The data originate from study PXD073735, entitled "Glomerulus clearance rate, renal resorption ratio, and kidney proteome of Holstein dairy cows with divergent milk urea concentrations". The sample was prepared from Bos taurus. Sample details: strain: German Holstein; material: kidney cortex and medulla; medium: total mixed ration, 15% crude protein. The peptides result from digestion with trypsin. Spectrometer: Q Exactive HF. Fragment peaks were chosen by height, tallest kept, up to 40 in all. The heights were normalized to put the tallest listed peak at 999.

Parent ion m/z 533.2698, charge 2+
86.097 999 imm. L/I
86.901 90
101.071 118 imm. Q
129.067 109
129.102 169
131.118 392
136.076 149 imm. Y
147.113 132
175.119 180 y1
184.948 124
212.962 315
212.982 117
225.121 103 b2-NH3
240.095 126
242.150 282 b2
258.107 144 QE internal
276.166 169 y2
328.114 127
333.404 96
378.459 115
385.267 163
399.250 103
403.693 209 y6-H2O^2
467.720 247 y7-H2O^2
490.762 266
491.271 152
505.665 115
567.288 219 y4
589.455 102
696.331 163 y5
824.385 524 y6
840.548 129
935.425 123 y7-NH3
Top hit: LQQEYQTR
Match confidence: 99%
Not ruled out: n/a
PTMs: none
Molecular formula: C45H72N14O16
Source protein: MIF4G domain-containing protein (MIF4GD, Q3ZC21)
Protein positions: 83-90